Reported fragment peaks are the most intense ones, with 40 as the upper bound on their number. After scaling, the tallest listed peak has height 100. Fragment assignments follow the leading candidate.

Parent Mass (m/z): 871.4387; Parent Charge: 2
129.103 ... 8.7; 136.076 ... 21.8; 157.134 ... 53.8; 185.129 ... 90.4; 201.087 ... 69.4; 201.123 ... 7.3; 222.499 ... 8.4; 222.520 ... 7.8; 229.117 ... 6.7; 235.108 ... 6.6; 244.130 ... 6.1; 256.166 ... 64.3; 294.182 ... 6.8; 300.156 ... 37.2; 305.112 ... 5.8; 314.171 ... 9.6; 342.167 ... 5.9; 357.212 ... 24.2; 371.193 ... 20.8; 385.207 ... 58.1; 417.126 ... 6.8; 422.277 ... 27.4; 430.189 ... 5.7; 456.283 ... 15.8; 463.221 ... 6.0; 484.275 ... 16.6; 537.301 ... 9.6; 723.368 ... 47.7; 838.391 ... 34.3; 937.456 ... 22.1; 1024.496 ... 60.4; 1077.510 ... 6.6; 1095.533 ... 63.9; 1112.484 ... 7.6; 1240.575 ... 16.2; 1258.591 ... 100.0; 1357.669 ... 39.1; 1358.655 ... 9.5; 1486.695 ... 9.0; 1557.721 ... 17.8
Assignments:
1258.591,y_11
185.129,b_2
201.087,internal AE
256.166,b_3
1095.533,y_10
1024.496,y_9
385.207,b_4
157.134,a_2
723.368,y_6
1357.669,y_12
300.156,internal AEV
838.391,y_7
422.277,y_3
357.212,a_4
937.456,y_8
136.076,immonium Y
1557.721,y_14
484.275,b_5
1240.575,y_11-H2O
456.283,a_5
314.171,internal LAE
537.301,y_4
1486.695,y_13
129.103,y_1-H2O
201.123,internal EV-CO
417.126,internal DGED
294.182,y_2
229.117,internal EV
235.108,internal YA
1077.510,y_10-H2O
244.130,internal DK
463.221,internal AEVY
Proposed peptides:
- ALAEVYASVDGEDKFK	confident
Mods: none
Theoretical neutral mass: 1740.8570 Da
Matched intensity: 93%
Bond coverage: 12 of 15
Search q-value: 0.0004
Protein match: Catalase-peroxidase (katG, A0A8S8ZXI8)
Taxon: Sordaria macrospora
Observed mass: 1740.863 Da
Order not shown by the fragments: A1-L2, G11-E12, F15-K16

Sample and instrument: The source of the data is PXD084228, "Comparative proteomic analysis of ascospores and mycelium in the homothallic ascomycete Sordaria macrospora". This sample is of Sordaria macrospora origin. Sample conditions: genotype: wild type; medium: SWG medium. For digestion, trypsin was used. Precursors were fragmented using HCD; instrument: Q Exactive HF.